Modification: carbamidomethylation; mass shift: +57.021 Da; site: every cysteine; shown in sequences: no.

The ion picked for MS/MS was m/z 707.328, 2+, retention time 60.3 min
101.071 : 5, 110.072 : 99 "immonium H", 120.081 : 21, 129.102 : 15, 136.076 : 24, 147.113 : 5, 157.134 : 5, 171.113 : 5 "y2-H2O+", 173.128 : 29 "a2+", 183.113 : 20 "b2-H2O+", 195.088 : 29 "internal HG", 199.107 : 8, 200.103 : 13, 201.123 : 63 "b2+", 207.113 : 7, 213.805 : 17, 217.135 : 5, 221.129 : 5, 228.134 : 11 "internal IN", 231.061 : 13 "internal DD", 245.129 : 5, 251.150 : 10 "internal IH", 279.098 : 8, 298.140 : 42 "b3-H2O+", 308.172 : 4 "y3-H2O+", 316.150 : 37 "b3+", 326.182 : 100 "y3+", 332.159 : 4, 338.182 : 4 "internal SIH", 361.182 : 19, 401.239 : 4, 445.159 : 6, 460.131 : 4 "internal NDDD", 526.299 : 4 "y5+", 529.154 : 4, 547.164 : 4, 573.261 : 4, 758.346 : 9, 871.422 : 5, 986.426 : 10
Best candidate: ISDINDDDSIHGL (75%)

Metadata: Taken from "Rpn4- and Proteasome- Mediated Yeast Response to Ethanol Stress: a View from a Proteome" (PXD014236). organism=Saccharomyces cerevisiae. Sample conditions: medium: YPD. Digest: trypsin. Spectrometer: Q Exactive HF.